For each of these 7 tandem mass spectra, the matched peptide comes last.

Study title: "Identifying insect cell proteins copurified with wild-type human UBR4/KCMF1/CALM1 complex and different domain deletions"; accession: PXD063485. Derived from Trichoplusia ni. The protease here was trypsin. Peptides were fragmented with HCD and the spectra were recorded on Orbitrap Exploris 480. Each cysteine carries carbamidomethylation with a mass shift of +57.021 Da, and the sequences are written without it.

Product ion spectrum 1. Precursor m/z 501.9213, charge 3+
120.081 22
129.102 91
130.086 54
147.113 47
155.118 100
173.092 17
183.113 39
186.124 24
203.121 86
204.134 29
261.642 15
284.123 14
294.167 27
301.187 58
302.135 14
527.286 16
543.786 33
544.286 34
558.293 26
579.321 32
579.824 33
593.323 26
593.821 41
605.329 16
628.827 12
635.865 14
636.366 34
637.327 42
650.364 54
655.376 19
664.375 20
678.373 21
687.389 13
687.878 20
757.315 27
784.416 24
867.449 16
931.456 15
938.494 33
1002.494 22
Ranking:
* VMGTLAM[Oxidation]EKPEPGK (99%)
PTMs: oxidation on M7
Formula: C64H110N16O21S2
Cleavages seen: 10 of 13
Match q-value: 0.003
Explained peaks: 129.102 [y1-H2O], 130.086 [y1-NH3], 147.113 [y1], 186.124 [y2-H2O], 203.121 [a2], 204.134 [y2], 284.123 [internal EPG], 301.187 [y3], 527.286 [y5], 558.293 [y10++], 605.329 [y12-CH4SO++], 637.327 [y12++], 655.376 [y6], 784.416 [y7], 931.456 [y8], 938.494 [y9-CH4SO], 1002.494 [y9]

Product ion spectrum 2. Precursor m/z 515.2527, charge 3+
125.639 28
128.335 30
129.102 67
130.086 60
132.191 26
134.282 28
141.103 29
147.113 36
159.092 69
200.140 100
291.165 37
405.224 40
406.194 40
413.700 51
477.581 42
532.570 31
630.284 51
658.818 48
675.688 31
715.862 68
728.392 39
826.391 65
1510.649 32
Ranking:
* NLLRCAWSHDGSK (99%)
PTMs: only the fixed ones
Formula: C65H102N22O20S
Cleavages seen: 6 of 12
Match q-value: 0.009
Explained peaks: 129.102 [y1-H2O], 130.086 [y1-NH3], 147.113 [y1], 159.092 [immonium W], 200.140 [a2], 291.165 [y3], 406.194 [y4], 630.284 [y6], 658.818 [y11++], 728.392 [b6]

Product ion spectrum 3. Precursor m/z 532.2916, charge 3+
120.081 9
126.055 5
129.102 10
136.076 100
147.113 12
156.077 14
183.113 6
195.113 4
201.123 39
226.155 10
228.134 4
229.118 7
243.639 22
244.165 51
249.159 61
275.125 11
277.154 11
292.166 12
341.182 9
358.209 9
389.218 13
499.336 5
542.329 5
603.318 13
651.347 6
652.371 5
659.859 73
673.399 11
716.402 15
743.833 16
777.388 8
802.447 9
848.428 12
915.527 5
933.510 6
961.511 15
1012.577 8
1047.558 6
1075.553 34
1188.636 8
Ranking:
* YILTRNYEALNPK (99%)
PTMs: none
Formula: C73H115N19O21
Cleavages seen: 7 of 12
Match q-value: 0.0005
Explained peaks: 129.102 [y1-H2O], 136.076 [immonium Y], 147.113 [y1], 226.155 [y2-H2O], 228.134 [internal LN], 244.165 [y2], 249.159 [a2], 277.154 [b2], 341.182 [y3-NH3], 358.209 [y3], 542.329 [y5], 603.318 [y10++], 651.347 [y11-NH3++], 659.859 [y11++], 716.402 [y12++]

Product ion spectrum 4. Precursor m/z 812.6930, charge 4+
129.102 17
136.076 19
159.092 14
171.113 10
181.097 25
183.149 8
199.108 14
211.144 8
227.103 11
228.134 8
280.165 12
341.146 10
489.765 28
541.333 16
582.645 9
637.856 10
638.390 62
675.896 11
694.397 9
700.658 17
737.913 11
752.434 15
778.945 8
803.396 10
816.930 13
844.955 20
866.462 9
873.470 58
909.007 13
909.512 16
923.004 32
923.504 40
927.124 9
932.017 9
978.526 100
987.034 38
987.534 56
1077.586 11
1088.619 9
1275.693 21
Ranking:
* IPLDVSVRAHWLSVDGVQPTVPENPPPLSK (90%)
PTMs: none
Formula: C148H235N39O43
Cleavages seen: 14 of 29
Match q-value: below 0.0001
Explained peaks: 129.102 [y1-H2O], 159.092 [immonium W], 171.113 [internal PT-CO], 181.097 [internal PT-H2O], 183.149 [a2], 199.108 [internal PT], 211.144 [b2], 227.103 [internal PE], 228.134 [internal VQ], 341.146 [internal PEN], 489.765 [y9++], 541.333 [y5], 582.645 [b16+++], 637.856 [b11++], 638.390 [y6], 694.397 [b12++], 737.913 [b13++], 752.434 [y7], 844.955 [b15++], 873.470 [b16++], 923.004 [b17++], 923.504 [b17++ M+1], 978.526 [y9], 987.034 [b18++], 987.534 [y19++], 1077.586 [y10], 1088.619 [b10], 1275.693 [y12]

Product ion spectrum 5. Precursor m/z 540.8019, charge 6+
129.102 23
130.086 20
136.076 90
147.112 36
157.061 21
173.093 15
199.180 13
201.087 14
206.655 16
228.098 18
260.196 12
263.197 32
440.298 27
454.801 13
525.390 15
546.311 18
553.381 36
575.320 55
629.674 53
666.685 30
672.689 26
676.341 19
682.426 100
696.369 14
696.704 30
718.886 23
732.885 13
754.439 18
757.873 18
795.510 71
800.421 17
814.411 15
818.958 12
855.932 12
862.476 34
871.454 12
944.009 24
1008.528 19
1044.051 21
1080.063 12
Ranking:
* IRGLLEIISSAAEYSELSIRHREENIIK (90%)
PTMs: none
Formula: C142H239N41O45
Cleavages seen: 13 of 27
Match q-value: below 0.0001
Explained peaks: 129.102 [y1-H2O], 130.086 [y1-NH3], 136.076 [immonium Y], 147.112 [y1], 173.093 [internal AE-CO], 201.087 [internal AE], 260.196 [y2], 440.298 [b4], 454.801 [b8++], 525.390 [a5], 546.311 [y13+++], 553.381 [b5], 575.320 [y14+++], 629.674 [y15+++], 672.689 [y16+++], 682.426 [b6], 696.369 [y17+++], 696.704 [y17+++ M+1], 754.439 [y12++], 795.510 [b7], 818.958 [y13++], 862.476 [y14++], 944.009 [y15++], 1008.528 [y16++], 1044.051 [y17++]

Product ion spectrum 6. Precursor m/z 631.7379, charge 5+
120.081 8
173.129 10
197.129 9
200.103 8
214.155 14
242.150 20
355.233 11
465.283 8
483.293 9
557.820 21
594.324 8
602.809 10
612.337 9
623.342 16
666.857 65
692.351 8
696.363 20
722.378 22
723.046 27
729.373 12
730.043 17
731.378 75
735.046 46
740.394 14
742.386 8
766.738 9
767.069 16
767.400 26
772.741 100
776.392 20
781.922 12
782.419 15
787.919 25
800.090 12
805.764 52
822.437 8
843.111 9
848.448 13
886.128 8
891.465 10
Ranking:
* QLLQEQVLTRDQQIESMGGVARRLEEK (90%)
PTMs: none
Formula: C132H228N42O45S
Cleavages seen: 12 of 26
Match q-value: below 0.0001
Explained peaks: 214.155 [a2], 242.150 [b2], 355.233 [b3], 465.283 [b4-H2O], 483.293 [b4], 557.820 [y10++], 594.324 [b5-H2O], 612.337 [b5], 623.342 [y11++], 666.857 [y12++], 722.378 [b6-H2O], 731.378 [y13++], 735.046 [y19+++], 740.394 [b6], 772.741 [y20+++], 781.922 [b13-H2O++], 782.419 [b13-H2O++ M+1], 787.919 [y14++], 805.764 [y21+++], 822.437 [b7-NH3], 848.448 [y22+++], 891.465 [y23+++]

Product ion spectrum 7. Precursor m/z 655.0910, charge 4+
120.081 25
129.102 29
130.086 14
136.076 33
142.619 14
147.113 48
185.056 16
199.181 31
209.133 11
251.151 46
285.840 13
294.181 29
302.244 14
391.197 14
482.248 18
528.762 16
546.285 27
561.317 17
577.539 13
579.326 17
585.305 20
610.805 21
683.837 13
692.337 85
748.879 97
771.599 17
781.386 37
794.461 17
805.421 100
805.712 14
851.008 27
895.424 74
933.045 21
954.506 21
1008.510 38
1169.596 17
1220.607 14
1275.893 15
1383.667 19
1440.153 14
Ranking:
* IHLTNSDNIIIYEHIREDFFK (99%)
PTMs: none
Formula: C120H181N31O35
Cleavages seen: 12 of 20
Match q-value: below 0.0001
Explained peaks: 120.081 [immonium F], 129.102 [y1-H2O], 130.086 [y1-NH3], 136.076 [immonium Y], 147.113 [y1], 251.151 [b2], 294.181 [y2], 391.197 [b7++], 546.285 [y8++], 561.317 [b5-H2O], 579.326 [b5], 610.805 [y9++], 692.337 [y10++], 748.879 [y11++], 781.386 [b7], 805.421 [y12++], 895.424 [b8], 954.506 [y7], 1008.510 [b9], 1220.607 [y9], 1383.667 [y10]